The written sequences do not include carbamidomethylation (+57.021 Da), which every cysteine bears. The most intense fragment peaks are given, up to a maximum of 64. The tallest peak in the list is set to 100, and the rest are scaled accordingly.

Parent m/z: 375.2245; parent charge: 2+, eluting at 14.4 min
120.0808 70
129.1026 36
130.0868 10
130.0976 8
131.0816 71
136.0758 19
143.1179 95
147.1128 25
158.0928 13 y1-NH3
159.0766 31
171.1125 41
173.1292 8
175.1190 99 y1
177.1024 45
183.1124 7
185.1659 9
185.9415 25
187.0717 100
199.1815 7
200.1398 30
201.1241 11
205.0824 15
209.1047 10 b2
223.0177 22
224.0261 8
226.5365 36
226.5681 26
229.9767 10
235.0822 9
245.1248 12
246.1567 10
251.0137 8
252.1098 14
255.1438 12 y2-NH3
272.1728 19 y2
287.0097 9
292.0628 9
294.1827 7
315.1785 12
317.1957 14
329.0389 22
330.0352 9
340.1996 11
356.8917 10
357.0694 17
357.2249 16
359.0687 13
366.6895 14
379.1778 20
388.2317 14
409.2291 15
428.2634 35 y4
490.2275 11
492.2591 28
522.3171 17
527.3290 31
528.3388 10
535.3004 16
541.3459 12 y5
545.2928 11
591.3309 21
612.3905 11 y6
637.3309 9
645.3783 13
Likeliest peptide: HALGVPR [90%]
Calculated monoisotopic mass: 748.4344 Da; Precursor error: +0.1 ppm; Matched intensity: 15%; Bond coverage: 5 of 6; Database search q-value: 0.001; Measured neutral mass: 748.434 Da; Order taken from the database: G4-V5

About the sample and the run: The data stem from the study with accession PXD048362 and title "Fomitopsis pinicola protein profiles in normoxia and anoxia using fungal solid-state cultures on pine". The sample is from Fomitopsis pinicola. Shotgun proteomics compared the brown-rot fungus Fomitopsis pinicola grown in solid-state culture on pine wood under normoxia (air) and anoxia (nitrogen). The aim was to characterise the molecular changes, including wood-degrading enzymes, induced by each atmosphere. enzyme=trypsin. Measurements were performed with Orbitrap Exploris 480 as the instrument.